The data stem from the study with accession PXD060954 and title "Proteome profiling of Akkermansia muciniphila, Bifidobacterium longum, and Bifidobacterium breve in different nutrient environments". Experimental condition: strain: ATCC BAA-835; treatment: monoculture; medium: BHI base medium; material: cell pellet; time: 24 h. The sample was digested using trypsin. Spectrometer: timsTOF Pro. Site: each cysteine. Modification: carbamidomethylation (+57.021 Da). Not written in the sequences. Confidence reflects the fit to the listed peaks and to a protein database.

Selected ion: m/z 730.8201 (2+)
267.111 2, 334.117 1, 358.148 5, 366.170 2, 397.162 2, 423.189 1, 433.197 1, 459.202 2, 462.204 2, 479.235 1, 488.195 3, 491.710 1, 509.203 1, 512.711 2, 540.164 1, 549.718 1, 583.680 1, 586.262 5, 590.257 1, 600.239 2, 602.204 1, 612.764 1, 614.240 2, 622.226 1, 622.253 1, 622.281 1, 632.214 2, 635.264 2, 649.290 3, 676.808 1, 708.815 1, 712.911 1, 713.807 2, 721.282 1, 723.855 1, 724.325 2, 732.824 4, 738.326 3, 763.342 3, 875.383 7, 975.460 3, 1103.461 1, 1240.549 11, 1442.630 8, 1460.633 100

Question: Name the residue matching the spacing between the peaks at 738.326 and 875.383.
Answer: It works out to 137.057, which fits histidine (H) (residue mass 137.059).

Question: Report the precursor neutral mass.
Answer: 1459.626 Da, the result of (m/z minus 1.00728) times 2.

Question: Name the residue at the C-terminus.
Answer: Lysine (K).

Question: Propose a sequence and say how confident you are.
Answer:
1) YGHEVHCVCTAK (high)

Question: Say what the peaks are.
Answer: 479.235 -> y4; 738.326 -> y6; 875.383 -> y7; 1240.549 -> y10; 649.290 -> y11(2+); 358.148 -> b3; 586.262 -> b5; 491.710 -> b8(2+); 622.253 -> b10(2+); 462.204 -> y4-17; 1460.633 -> prec

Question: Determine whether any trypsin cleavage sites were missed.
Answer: None.

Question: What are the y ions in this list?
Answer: y4, y6, y7, y10 and y11.

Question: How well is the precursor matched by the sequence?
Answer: -5.5 ppm, based on a calculated m/z of 730.8241.

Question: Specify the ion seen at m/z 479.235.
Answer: m/z: 479.235 | Ion: y4 | Description: the last 4 residues (CTAK), charge 1+